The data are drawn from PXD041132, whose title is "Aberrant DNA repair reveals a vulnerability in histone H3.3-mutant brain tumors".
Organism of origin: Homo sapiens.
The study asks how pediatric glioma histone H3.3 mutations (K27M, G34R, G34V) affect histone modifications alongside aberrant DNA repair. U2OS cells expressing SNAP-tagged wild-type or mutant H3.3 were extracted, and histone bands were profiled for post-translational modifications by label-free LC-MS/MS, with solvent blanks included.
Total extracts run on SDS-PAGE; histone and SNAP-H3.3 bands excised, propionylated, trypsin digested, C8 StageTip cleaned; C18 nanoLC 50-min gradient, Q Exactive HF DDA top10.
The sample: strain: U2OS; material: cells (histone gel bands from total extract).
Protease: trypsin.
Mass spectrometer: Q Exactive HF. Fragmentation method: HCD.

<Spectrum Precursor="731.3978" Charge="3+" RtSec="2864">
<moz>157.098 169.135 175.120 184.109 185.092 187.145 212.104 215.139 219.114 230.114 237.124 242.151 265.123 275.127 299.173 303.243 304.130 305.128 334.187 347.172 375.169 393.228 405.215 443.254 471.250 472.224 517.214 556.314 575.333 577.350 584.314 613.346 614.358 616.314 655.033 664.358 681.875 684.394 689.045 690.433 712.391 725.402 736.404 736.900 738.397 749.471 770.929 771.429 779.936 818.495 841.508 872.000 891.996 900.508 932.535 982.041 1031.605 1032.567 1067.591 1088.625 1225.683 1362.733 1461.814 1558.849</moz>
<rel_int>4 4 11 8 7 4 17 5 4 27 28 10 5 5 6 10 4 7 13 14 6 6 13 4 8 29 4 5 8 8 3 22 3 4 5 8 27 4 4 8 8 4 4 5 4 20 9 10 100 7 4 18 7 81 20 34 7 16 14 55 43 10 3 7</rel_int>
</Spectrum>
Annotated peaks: 175.120: y1, 393.228: y3, 577.350: y4, 690.433: y5, 818.495: y6, 932.535: y7, 1031.605: y8, 1088.625: y9, 1225.683: y10, 613.346: y10^2, 1362.733: y11, 681.875: y11^2, 1461.814: y12, 779.936: y13^2, 872.000: y14^2, 900.508: y15^2, 982.041: y16^2, 655.033: y16^3, 1032.567: y17^2, 712.391: y18^3, 230.114: b3, 771.429: y13-17^2, 891.996: y15-17^2, 212.104: b3-18, 375.169: b4-18, 616.314: b6-18, 725.402: parent-18^3, 157.098: int GV, 219.114: int FA, 242.151: int GK[Propionyl], 275.127: int HH, 334.187: int PVH, 405.215: int YGK[Propionyl], 471.250: int PVHH
Best candidate: GATYGK[Propionyl]PVHHGVNQLK[Propionyl]FAR, probable
Modified residues: propionylation on K6 and propionylation on K16; Chemical formula: C100H154N30O26; Precursor error: +3.0 ppm; Matched intensity: 72%; Cleavages seen: 17 of 18; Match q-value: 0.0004; From protein: Large ribosomal subunit protein eL15 (RPL15, P61313); Species: Homo sapiens; Order taken from the database: F17-A18